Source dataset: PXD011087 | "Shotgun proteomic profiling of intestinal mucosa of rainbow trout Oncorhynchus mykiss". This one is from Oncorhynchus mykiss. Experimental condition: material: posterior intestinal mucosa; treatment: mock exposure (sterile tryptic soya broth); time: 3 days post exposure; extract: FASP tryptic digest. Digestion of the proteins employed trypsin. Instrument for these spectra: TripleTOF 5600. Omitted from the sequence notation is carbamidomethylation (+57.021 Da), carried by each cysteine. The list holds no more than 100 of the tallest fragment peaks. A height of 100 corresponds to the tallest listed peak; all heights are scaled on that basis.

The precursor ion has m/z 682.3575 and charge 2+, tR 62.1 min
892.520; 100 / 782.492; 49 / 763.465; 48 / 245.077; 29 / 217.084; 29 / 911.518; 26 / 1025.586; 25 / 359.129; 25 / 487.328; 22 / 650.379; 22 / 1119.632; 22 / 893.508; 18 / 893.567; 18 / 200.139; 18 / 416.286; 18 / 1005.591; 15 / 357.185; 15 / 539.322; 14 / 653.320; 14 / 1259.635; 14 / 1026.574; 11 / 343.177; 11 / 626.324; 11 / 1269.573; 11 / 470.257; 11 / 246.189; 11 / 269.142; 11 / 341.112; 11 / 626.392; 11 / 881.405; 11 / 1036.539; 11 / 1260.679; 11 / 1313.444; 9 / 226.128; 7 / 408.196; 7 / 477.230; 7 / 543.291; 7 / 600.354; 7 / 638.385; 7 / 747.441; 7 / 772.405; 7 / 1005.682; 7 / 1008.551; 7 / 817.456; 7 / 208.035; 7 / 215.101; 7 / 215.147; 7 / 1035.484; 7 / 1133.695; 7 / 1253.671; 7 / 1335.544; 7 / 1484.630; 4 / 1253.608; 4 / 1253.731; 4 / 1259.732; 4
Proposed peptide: DENIELYAIGVK
Assignment confidence: 99%
Also possible: nothing close
Modified residues: none | Molecular formula: C61H98N14O21 | Monoisotopic mass: 1362.7031 Da | Bonds covered: 7 of 11 | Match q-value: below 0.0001 | Measured neutral mass: 1362.700 Da
Matched peaks: 217.084 = a2; 245.077 = b2; 341.112 = b3-H2O; 416.286 = y4; 470.257 = internal-NIEL; 477.230 = internal-ELYA; 487.328 = y5; 650.379 = y6; 763.465 = y7; 892.520 = y8; 1005.591 = y9; 1119.632 = y10